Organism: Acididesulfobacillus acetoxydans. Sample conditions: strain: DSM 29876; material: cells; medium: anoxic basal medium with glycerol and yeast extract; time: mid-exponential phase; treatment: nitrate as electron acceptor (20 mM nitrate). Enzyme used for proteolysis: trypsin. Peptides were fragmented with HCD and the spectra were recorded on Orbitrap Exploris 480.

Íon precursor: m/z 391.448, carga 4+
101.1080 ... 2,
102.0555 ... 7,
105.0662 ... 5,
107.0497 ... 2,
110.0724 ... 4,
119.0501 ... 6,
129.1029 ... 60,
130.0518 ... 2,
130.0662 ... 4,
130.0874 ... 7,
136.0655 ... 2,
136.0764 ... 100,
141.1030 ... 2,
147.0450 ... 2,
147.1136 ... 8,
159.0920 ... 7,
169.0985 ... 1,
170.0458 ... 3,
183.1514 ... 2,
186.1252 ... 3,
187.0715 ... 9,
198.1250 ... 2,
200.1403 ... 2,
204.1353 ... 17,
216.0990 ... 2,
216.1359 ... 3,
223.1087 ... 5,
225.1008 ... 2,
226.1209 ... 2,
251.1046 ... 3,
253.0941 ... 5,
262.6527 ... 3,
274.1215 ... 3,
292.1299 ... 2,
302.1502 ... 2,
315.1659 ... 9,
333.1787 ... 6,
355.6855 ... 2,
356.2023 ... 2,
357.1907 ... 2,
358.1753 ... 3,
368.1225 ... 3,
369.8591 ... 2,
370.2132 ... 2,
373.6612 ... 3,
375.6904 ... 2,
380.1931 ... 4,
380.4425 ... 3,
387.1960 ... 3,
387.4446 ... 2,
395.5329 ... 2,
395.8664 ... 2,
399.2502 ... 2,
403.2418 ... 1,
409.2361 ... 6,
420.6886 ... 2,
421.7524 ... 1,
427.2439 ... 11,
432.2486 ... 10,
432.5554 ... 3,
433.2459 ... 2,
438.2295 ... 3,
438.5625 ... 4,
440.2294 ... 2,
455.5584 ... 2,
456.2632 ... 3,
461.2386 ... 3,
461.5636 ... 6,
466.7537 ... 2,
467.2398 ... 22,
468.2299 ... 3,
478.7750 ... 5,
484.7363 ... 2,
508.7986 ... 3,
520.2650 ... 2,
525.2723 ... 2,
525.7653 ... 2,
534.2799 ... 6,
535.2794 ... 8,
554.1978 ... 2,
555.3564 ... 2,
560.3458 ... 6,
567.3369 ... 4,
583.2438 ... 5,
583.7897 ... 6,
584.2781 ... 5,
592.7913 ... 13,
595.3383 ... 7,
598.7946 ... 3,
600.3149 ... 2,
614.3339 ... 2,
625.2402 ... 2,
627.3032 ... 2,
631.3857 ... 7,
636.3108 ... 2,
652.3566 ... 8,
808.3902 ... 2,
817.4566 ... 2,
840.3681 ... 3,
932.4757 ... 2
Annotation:
147.1136 → y1
204.1353 → y2
333.1787 → y3
432.2486 → y4
560.3458 → y5
631.3857 → y6
817.4566 → y7
409.2361 → y7(2+)
466.7537 → y8(2+)
535.2794 → y9(2+)
357.1907 → y9(3+)
592.7913 → y10(2+)
395.5329 → y10(3+)
438.2295 → y11(3+)
467.2398 → y12(3+)
251.1046 → b2
373.6612 → b6(2+)
129.1029 → y1-H2O
130.0874 → y1-NH3
186.1252 → y2-H2O
315.1659 → y3-H2O
583.7897 → y10-H2O(2+)
584.2781 → y10-NH3(2+)
223.1087 → a2
387.1960 → parent-NH3(4+)
187.0715 → int. EG
198.1250 → int. SK-H2O
200.1403 → int. AK
216.1359 → int. SK
225.1008 → int. DH-CO
253.0941 → int. DH
368.1225 → int. DHD
101.1080 → immonium K
102.0555 → immonium E
110.0724 → immonium H
136.0764 → immonium Y
159.0920 → immonium W
387.4446 → parent-NH3(4+) M+1
395.8664 → y10(3+) M+1
438.5625 → y11(3+) M+1
First choice: YSKDHDWAKVEGK (prob. 99%)
Formula: C70H103N19O22 | Calculated monoisotopic mass: 1561.7525 Da | Bond coverage: 12 of 12 | Protein match: Glycine cleavage system H protein (gcvH, A0A8S0VYB5) | Organism: Acididesulfobacillus acetoxydans | Observed mass: 1561.763 Da | Order not shown by the fragments: none